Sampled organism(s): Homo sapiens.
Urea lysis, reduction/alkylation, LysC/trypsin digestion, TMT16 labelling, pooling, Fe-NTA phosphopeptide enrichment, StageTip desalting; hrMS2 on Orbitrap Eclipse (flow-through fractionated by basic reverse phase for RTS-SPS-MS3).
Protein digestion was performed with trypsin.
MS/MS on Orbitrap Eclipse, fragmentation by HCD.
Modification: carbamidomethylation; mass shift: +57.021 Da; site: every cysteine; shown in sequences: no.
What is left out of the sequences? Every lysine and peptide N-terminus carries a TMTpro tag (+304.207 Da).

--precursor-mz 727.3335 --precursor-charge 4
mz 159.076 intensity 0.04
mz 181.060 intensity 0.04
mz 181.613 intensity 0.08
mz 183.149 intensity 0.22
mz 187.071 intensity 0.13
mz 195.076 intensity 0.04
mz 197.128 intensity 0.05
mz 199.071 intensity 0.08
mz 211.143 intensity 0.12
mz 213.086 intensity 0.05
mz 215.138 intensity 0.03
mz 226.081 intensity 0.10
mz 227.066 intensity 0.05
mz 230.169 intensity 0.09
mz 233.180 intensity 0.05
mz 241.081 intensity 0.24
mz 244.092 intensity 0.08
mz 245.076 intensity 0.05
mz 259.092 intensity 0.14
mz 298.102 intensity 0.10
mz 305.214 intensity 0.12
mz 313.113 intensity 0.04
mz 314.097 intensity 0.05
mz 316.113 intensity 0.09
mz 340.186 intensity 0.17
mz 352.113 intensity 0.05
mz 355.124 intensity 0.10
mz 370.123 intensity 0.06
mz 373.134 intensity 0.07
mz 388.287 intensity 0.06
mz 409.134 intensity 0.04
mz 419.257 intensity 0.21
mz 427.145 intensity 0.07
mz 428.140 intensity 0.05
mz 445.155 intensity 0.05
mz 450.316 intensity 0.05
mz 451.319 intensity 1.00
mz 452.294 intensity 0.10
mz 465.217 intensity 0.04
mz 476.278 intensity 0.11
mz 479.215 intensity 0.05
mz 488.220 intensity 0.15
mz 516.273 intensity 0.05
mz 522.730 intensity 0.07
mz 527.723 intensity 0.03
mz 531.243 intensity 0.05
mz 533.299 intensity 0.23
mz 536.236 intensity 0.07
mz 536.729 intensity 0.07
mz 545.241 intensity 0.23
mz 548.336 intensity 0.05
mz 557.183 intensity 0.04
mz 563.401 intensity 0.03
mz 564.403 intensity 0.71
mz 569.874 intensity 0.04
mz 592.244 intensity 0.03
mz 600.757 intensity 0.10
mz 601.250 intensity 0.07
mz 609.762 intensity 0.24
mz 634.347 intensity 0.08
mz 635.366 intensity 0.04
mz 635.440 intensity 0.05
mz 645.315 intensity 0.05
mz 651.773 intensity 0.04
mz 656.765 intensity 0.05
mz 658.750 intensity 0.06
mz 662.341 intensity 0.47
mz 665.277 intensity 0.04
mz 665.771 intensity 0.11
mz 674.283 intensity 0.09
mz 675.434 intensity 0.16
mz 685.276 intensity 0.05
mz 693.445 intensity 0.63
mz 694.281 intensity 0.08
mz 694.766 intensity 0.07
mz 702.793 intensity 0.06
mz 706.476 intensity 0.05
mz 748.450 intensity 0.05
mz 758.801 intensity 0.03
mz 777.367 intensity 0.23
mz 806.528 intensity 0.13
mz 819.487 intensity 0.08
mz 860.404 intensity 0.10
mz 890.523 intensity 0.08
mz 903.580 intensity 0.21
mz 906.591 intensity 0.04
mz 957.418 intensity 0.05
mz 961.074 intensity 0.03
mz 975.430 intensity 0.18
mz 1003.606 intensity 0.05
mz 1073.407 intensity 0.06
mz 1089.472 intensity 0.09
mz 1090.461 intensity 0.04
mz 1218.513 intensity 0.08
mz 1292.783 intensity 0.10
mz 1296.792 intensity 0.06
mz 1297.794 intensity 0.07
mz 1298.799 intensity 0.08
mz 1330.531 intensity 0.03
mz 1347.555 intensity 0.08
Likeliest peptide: NGGEDT(+79.97)DNEEGEEENPLEIK (99%)
PTMs: phosphorylation on T6
Elemental formula: C104[13C]14H187N26[15N]4O52P
Intensity explained: 64%
Bond coverage: 11 of 19
Source protein: Midasin (MDN1, Q9NU22)
Position in protein: 4893-4912
Observed mass: 2905.305 Da
Fragment annotation: 159.076 = internal GE-CO | 183.149 = internal PL-CO | 187.071 = internal GE | 211.143 = internal PL | 226.081 = internal NE-H2O | 227.066 = internal ED-H2O | 241.081 = internal EE-H2O | 244.092 = internal NE | 245.076 = internal ED | 259.092 = internal EE | 298.102 = internal EEG-H2O | 305.214 = intact tag | 316.113 = internal EEG | 340.186 = internal PLE | 355.124 = internal NEE-H2O | 373.134 = internal NEE | 419.257 = b1 | 445.155 = internal EEGE | 451.319 = y1 | 452.294 = y5(2+) | 476.278 = b2 | 516.273 = b3-NH3 | 533.299 = b3 | 564.403 = y2 | 634.347 = a4 | 645.315 = b4-NH3 | 662.341 = b4 | 675.434 = y3-H2O | 693.445 = y3 | 777.367 = b5 | 806.528 = y4 | 860.404 = b6-H3PO4 | 903.580 = y5 | 975.430 = b7-H3PO4 | 1073.407 = b7 | 1089.472 = b8-H3PO4 | 1218.513 = b9-H3PO4 | 1347.555 = b10-H3PO4